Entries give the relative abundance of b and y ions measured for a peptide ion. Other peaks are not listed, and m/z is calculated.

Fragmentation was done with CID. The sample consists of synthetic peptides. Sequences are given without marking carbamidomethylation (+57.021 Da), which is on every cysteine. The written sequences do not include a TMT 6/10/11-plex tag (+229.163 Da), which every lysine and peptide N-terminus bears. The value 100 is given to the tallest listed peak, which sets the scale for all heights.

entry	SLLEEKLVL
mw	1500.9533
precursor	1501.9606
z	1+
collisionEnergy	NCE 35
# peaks
430.286: 1 b2
543.370: 2 b3
672.413: 6 b4
701.512: 7 y4
801.456: 7 b5
830.555: 8 y5
959.597: 4 y6
1072.682: 4 y7
1158.714: 55 b6
1185.766: 4 y8
1271.797: 85 b7
1370.866: 100 b8
END

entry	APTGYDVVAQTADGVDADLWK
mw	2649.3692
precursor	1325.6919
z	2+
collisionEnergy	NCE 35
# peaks
376.276: 4 y1
398.260: 2 b2
562.355: 8 y2
659.846: 1 y10^2
675.439: 32 y3
710.370: 1 y11^2
719.393: 11 b5
790.466: 2 y4
834.419: 45 b6
859.452: 2 y14^2
861.503: 44 y5
908.986: 5 y15^2
933.488: 30 b7
976.530: 27 y6
1032.556: 35 b8
1048.031: 6 y17^2
1075.599: 9 y7
1076.542: 10 y18^2
1103.593: 19 b9
1127.065: 5 y19^2
1132.620: 100 y8
1175.592: 4 y20^2
1231.652: 27 b10
1247.647: 14 y9
1332.700: 2 b11
1403.737: 3 b12
1419.732: 13 y11
1518.764: 41 b13
1547.790: 5 y12
1575.785: 2 b14
1618.827: 19 y13
1674.854: 10 b15
1717.896: 3 y14
1789.881: 28 b16
1816.964: 13 y15
1860.918: 2 b17
1931.991: 7 y16
1975.945: 17 b18
END

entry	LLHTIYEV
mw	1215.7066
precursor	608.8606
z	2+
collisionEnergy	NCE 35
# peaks
343.254: 2 b1
347.726: 10 b4^2
381.195: 4 y6^2
404.268: 19 b5^2
410.192: 8 y3
437.737: 1 y7^2
456.338: 3 b2
485.800: 36 b6^2
523.276: 2 y4
550.321: 100 b7^2
593.397: 9 b3
694.445: 6 b4
761.383: 1 y6
807.529: 28 b5
970.592: 6 b6
END

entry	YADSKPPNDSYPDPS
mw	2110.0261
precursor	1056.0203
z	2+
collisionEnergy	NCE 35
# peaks
415.182: 1 y4
578.246: 1 y5
579.298: 11 b3
666.330: 3 b4
723.885: 23 b9^2
767.401: 4 b10^2
848.933: 20 b11^2
897.459: 2 b12^2
954.973: 100 b13^2
991.400: 4 y9
1003.499: 2 b14^2
1023.588: 11 b5
1088.453: 5 y10
1331.736: 2 b8
1446.763: 2 b9
1532.743: 3 y12
1533.795: 3 b10
1696.858: 2 b11
END

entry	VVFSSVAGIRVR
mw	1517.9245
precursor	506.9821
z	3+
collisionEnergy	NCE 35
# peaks
175.119: 16 y1
272.190: 3 y4^2
274.187: 25 y2
300.701: 10 y5^2
329.239: 7 b1
336.219: 4 y6^2
385.753: 10 y7^2
428.307: 14 b2
429.269: 9 y8^2
430.288: 7 y3
472.785: 11 y9^2
543.373: 3 y4
546.320: 11 y10^2
575.375: 9 b3
595.854: 32 y11^2
600.394: 20 y5
623.379: 100 b10^2
662.407: 8 b4
671.431: 9 y6
672.914: 30 b11^2
749.440: 21 b5
770.500: 10 y7
848.508: 6 b6
857.532: 5 y8
919.545: 1 b7
976.567: 1 b8
1091.632: 1 y10
END

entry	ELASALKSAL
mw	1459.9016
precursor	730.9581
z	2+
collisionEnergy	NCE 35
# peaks
359.213: 39 b1
472.297: 40 b2
543.334: 36 b3
551.855: 1 y9^2
586.376: 82 b7^2
630.366: 100 b4
647.429: 29 y4
665.411: 96 b9^2
701.403: 28 b5
760.513: 23 y5
814.487: 23 b6
831.550: 27 y6
918.582: 53 y7
989.619: 52 y8
1102.703: 43 y9
1171.745: 2 b7
END

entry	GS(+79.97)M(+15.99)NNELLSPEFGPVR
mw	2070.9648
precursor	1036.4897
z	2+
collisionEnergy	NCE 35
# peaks
371.240: 5 y3
428.262: 21 y4
454.190: 11 b2
501.274: 2 y9^2
557.816: 9 y10^2
575.330: 45 y5
601.225: 6 b3
622.338: 3 y11^2
679.359: 2 y12^2
704.373: 10 y6
715.268: 13 b4
736.381: 4 y13^2
801.425: 100 y7
809.898: 11 y14^2
829.311: 17 b5
888.457: 89 y8
893.398: 13 y15^2
958.354: 30 b6
1001.541: 76 y9
1071.438: 19 b7
1114.625: 33 y10
1184.522: 47 b8
1243.668: 18 y11
1271.554: 9 b9
1357.711: 11 y12
1368.607: 1 b10
1471.754: 7 y13
1497.649: 12 b11
1618.789: 8 y14
1644.718: 6 b12
1701.739: 2 b13
1897.860: 9 b15
END

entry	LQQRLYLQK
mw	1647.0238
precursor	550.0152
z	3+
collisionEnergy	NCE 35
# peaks
188.642: 5 y1^2
252.671: 4 y2^2
309.213: 4 y3^2
343.254: 32 b1
376.276: 73 y1
378.240: 74 b4^2
390.744: 3 y4^2
434.782: 17 b5^2
447.287: 1 y5^2
471.313: 44 b2
504.334: 100 y2
516.314: 25 b6^2
525.337: 14 y6^2
572.856: 18 b7^2
589.366: 19 y7^2
599.371: 17 b3
617.418: 76 y3
636.885: 34 b8^2
653.396: 56 y8^2
755.473: 3 b4
780.482: 44 y4
868.557: 2 b5
893.566: 29 y5
1031.620: 3 b6
1144.704: 5 b7
1272.763: 3 b8
END

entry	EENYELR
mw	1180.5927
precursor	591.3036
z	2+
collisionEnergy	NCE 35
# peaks
175.119: 3 y1
288.203: 59 y2
359.213: 6 b1
488.255: 11 b2
580.309: 4 y4
602.298: 10 b3
694.352: 12 y5
765.362: 17 b4
823.394: 9 y6
894.404: 100 b5
1007.488: 16 b6
END

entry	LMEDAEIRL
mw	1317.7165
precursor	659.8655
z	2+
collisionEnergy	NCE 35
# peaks
288.203: 16 y2
301.187: 1 y5^2
343.254: 17 b1
401.287: 51 y3
474.295: 5 b2
488.742: 9 y8^2
530.330: 5 y4
594.318: 36 b8^2
601.367: 60 y5
603.337: 100 b3
716.394: 8 y6
718.364: 73 b4
789.401: 10 b5
845.436: 5 y7
918.444: 67 b6
976.477: 16 y8
1031.528: 7 b7
END

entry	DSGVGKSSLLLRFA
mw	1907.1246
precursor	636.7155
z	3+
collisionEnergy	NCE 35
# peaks
237.123: 3 y2
345.197: 20 b1
393.224: 6 y3
432.229: 5 b2
489.251: 8 b3
501.803: 13 b6^2
506.309: 5 y4
545.319: 9 b7^2
588.319: 29 b4
619.393: 10 y5
645.341: 29 b5
660.914: 15 y10^2
701.919: 51 b10^2
710.448: 8 y11^2
732.477: 3 y6
738.959: 19 y12^2
758.461: 41 b11^2
782.475: 100 y13^2
819.509: 8 y7
906.541: 12 y8
1320.820: 1 y10
END

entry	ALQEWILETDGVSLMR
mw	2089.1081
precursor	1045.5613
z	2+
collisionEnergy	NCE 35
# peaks
301.207: 4 b1
414.291: 11 b2
419.243: 2 y3
506.276: 6 y4
542.350: 16 b3
605.344: 3 y5
617.329: 1 y11^2
662.365: 100 y6
671.393: 36 b4
710.369: 1 y12^2
774.890: 3 y13^2
777.392: 6 y7
857.472: 38 b5
878.440: 24 y8
895.461: 1 y15^2
970.556: 44 b6
1007.483: 19 y9
1083.640: 22 b7
1120.567: 34 y10
1212.683: 23 b8
1233.651: 22 y11
1313.730: 6 b9
1419.730: 29 y12
1428.757: 58 b10
1485.779: 4 b11
1548.773: 11 y13
1584.847: 6 b12
1671.879: 1 b13
1676.831: 9 y14
1789.915: 8 y15
1916.004: 4 b15
END

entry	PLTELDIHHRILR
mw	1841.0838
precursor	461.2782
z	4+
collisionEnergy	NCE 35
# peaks
175.119: 5 y1
201.147: 1 y3^2
277.840: 3 y6^3
279.198: 2 y4^2
288.203: 1 y2
315.535: 21 y7^3
327.223: 11 b1
347.727: 20 y5^2
353.877: 7 y8^3
401.287: 2 y3
416.257: 15 y6^2
429.242: 24 b9^3
434.586: 11 y10^3
440.307: 33 b2
468.269: 1 y11^3
472.799: 25 y7^2
481.275: 2 b10^3
518.970: 4 b11^3
530.312: 100 y8^2
541.355: 13 b3
556.665: 5 b12^3
557.388: 4 y4
574.829: 6 b8^2
586.854: 50 y9^2
643.359: 3 b9^2
651.375: 32 y10^2
670.397: 29 b4
701.899: 3 y11^2
783.481: 1 b5
898.508: 4 b6
END

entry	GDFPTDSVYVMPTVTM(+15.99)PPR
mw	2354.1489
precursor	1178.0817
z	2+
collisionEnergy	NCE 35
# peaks
402.219: 37 b2
549.287: 16 b3
862.414: 100 b6
914.476: 21 y8
949.446: 11 b7
1045.517: 26 y9
1048.515: 16 b8
1144.585: 5 y10
1211.578: 11 b9
1307.649: 11 y11
1310.647: 26 b10
1441.687: 26 b11
1493.749: 37 y13
1806.876: 11 y16
1953.945: 5 y17
END